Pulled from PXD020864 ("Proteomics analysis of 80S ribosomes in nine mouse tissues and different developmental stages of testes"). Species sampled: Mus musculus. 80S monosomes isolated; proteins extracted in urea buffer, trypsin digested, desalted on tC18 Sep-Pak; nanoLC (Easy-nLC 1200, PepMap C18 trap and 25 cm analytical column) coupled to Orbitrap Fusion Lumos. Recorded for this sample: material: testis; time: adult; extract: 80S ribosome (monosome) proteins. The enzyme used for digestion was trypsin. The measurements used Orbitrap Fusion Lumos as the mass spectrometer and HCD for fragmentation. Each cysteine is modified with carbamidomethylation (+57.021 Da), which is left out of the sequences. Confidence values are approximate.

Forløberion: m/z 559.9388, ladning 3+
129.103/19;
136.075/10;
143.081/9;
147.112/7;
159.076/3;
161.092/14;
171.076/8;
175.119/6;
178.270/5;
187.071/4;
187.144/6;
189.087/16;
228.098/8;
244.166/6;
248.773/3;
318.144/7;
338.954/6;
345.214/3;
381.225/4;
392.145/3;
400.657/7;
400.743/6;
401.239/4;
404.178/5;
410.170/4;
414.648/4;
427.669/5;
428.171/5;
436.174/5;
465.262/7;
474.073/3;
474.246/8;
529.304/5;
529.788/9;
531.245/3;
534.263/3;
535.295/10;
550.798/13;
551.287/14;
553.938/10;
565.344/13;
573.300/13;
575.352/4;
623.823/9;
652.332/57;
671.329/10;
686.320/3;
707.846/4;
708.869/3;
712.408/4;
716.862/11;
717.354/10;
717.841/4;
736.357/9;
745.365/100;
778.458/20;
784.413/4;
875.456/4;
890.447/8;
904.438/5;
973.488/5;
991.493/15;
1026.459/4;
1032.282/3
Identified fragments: internal TG (159.076), a2 (161.092), b2-18 (171.076), y1 (175.119), internal GE (187.071), b2 (189.087), b3-18 (228.098), y7(2+) (400.743), y8(2+) (465.262), y9(2+) (529.788), parent-18(3+) (553.938), y10(2+) (573.300), y11(2+) (623.823), y12(2+) (652.332), y13-18(2+) (707.846), y6-17 (712.408), y13(2+) (716.862), y14-18(2+) (736.357), y14(2+) (745.365)
Peptide call: STGEGTSEEAPLSTRR (99%)
Monoisotopic mass: 1676.7966 Da
Explained intensity: 50%
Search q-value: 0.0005
Protein: Immunity related GTPase cinema (Irgc, D3Z720)
Position in protein: 426-441
Precursor neutral mass: 1676.795 Da